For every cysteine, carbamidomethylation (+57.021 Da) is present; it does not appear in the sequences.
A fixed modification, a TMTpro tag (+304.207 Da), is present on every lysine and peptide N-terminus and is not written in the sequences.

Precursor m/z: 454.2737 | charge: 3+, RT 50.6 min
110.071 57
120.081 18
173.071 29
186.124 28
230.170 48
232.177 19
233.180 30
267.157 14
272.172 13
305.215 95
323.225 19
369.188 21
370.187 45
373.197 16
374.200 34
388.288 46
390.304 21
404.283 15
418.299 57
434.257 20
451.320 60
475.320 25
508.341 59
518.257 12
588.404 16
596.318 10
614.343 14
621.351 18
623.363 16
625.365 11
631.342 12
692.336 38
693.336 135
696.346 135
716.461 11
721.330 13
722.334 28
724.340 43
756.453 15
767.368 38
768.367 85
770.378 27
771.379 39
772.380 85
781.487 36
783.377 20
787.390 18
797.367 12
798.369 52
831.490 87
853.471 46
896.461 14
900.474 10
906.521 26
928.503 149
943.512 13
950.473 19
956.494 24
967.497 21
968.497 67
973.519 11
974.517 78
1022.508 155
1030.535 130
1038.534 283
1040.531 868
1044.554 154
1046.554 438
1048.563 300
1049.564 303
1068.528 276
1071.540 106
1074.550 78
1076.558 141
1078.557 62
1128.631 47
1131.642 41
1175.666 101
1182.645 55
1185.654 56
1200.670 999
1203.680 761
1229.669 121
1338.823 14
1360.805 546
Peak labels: 451.320 = y1 | 508.341 = y2 | 943.512 = y6 | 418.299 = b1 | 475.320 = b2 | 588.404 = b3 | 716.461 = b4 | 853.471 = b5 | 390.304 = a1 | 1360.805 = prec | 305.215 = whole tag
Candidate: LGLQDGK with a sodium ion in place of a proton (+21.982 Da); the site is not settled
Assignment confidence: 40%

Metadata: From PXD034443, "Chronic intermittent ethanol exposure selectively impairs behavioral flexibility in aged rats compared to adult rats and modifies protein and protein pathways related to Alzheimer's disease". Taxon: Rattus norvegicus. Young adult (8 weeks) and aged (70 weeks) rats received ethanol or water by gavage every other day ten times, then were tested for spatial memory and behavioral flexibility. Hippocampal proteomes and phosphoproteomes were compared between ethanol- and water-treated rats within each age group using TMTpro multiplexing, with one plex per age group fractionated into many runs. The proteins had been digested by trypsin. The mass spectrometer used for acquisition was Q Exactive HF.